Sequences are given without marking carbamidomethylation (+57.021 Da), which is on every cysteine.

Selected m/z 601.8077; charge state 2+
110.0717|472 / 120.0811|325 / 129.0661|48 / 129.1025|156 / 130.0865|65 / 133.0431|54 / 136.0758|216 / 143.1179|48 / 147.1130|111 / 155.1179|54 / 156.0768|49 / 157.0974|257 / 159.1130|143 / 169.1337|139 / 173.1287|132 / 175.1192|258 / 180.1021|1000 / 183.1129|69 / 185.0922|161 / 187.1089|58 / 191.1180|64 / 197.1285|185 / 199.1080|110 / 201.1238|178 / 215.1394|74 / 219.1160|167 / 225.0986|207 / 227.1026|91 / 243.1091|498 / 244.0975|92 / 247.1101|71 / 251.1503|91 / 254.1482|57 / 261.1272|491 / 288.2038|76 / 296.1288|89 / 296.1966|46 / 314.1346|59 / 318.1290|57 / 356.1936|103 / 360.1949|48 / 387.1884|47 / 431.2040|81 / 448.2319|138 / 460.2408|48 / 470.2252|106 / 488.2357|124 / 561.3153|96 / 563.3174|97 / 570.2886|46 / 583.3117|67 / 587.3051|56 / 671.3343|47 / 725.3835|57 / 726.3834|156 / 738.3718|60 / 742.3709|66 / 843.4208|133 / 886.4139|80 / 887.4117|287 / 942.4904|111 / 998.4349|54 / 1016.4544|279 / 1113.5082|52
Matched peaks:
243.1091	y2 +HS
356.1936	y3 +I
570.2886	y5 +DV
671.3343	y6 +T
742.3709	y7 +A
843.4208	y8 +T
942.4904	y9 +V
261.1272	b2 +IM[+15.9949]
360.1949	b3 +V
225.0986	y2-H2O
197.1285	b2-CH4SO
296.1966	b3-CH4SO
387.1884	int(ATDV)
110.0717	immonium H
Rank 1: IM[+15.9949]VTATDVIHS
How sure: 0.99
Chemical formula: C51H87N13O18S
Monoisotopic mass: 1201.6013 Da
Matched intensity: 28%
Bonds covered: 7 of 10
Measured neutral mass: 1201.601 Da

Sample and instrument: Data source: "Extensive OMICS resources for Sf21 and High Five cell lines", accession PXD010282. Species in the dataset: Spodoptera frugiperda and Trichoplusia ni. Recorded for this sample: strain: Sf21; material: cells; extract: tryptic peptides, high pH reversed-phase prefractionated; method: MaxQuant Andromeda peak list, HCD FTMS. Protease for the digest: trypsin. The peak lists were processed by MaxQuant, which moves fragments of known charge to their 1+ m/z.